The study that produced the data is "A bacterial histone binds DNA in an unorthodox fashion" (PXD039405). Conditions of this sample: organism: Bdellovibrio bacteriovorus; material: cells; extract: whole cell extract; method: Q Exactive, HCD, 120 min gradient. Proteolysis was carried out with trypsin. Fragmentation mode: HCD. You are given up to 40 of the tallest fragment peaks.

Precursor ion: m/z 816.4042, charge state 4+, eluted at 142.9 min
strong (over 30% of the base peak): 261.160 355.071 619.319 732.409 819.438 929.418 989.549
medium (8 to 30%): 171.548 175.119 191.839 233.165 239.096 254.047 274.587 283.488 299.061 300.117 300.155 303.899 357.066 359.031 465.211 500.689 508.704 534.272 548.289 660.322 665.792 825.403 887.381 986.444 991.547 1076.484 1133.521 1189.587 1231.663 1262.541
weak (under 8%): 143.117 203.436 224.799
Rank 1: LHM(ox)DNGGQM(ox)LVTLAGAMSTAELGLSLAEMIR
Confidence: 70%
Next best: LHMDNGGQM(ox)LVTLAGAM(ox)STAELGLSLAEMIR (10%); LHM(ox)DNGGQMLVTLAGAM(ox)STAELGLSLAEMIR (5%)
The site of the modification is ambiguous.
Protein: Deoxyhypusine synthase (B9G79_07475, A0A1Z3N7H5) | Position in protein: 29-59 | Neutral mass: 3261.588 Da
Assignments, taking the likeliest candidate:
y9: 989.549
y5: 619.319
y7: 819.438
y6: 732.409
y4: 548.289
b9²⁺: 508.704
y11: 1231.663
y1: 175.119
int ELG: 300.155